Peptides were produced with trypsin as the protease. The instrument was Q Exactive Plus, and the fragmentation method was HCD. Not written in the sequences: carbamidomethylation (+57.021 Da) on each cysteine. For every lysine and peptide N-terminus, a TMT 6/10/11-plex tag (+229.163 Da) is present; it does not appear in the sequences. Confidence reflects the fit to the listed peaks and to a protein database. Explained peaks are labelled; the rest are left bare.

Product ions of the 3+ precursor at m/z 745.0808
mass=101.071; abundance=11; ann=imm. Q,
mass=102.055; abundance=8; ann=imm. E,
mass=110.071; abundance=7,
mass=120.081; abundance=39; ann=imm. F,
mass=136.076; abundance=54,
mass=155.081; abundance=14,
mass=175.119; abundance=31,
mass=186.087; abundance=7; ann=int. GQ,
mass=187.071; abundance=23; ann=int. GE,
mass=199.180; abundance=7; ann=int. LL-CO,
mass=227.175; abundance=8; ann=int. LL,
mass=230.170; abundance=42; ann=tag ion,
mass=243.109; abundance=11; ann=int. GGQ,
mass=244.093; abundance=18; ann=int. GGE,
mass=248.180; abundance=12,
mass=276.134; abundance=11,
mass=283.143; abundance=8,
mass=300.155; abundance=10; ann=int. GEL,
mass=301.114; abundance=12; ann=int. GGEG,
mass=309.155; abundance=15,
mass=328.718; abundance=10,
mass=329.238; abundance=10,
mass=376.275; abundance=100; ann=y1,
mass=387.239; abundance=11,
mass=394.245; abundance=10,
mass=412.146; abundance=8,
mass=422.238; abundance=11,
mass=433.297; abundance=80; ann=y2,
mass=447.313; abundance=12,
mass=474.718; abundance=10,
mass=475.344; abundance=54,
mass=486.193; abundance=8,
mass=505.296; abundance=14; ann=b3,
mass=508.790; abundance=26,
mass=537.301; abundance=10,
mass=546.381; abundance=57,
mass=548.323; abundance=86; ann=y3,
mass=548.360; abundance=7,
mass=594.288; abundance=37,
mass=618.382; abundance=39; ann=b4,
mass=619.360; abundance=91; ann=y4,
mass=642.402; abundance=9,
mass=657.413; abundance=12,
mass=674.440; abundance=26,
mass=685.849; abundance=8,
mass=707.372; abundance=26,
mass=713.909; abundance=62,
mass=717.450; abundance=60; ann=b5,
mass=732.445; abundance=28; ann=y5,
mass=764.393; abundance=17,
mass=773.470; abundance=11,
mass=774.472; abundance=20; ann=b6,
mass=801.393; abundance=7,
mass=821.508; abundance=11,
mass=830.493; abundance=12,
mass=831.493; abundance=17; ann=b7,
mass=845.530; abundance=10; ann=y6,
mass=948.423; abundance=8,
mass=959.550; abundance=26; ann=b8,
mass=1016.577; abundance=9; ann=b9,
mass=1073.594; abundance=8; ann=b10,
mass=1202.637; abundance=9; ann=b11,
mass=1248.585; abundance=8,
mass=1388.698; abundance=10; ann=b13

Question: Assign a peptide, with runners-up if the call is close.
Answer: GAFIVGGQGGEGELLAN[Deamidated]GK (secure, 99%)

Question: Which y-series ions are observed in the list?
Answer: y1, y2, y3, y4, y5 and y6.